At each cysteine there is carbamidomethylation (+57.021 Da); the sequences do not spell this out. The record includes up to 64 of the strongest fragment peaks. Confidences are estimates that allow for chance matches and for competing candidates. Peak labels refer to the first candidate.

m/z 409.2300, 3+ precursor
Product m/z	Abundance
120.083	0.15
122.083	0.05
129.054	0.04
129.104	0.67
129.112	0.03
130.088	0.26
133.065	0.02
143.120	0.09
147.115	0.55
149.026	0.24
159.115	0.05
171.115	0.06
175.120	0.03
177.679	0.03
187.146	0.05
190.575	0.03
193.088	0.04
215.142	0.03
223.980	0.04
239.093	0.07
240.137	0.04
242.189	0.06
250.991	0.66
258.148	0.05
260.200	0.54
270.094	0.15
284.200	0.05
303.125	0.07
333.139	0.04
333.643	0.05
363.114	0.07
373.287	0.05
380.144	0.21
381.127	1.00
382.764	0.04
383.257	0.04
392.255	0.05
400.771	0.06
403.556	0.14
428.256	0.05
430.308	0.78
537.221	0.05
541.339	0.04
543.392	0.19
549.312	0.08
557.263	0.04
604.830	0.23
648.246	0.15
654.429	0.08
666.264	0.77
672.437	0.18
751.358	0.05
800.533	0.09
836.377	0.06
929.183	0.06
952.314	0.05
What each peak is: [(147.115, "y1"), (260.200, "y2"), (373.287, "y3"), (187.146, "y3²⁺"), (430.308, "y4"), (543.392, "y5"), (672.437, "y6"), (800.533, "y7"), (400.771, "y7²⁺"), (129.104, "y1-H2O"), (130.088, "y1-NH3"), (242.189, "y2-H2O"), (392.255, "y7-NH3²⁺"), (333.643, "b5-NH3²⁺"), (143.120, "internal IG-CO"), (171.115, "internal IG"), (258.148, "internal KQ[Deamidated]"), (284.200, "internal IGI"), (428.256, "internal KQ[Deamidated]IG"), (120.083, "F immonium")]
Top hit: DYFKQ[Deamidated]IGIIK (prob. 0.90)
PTMs: deamidation on Q5
Chemical formula: C59H92N12O16
Monoisotopic mass: 1224.6754 Da
Matched intensity: 46%
Bond coverage: 7 of 9
Protein: RNA-binding protein FUS (FUS, P35637)
Protein's organism: Homo sapiens
Measured neutral mass: 1224.668 Da

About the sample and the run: Source organism: Homo sapiens. For these spectra the fragmentation method was HCD.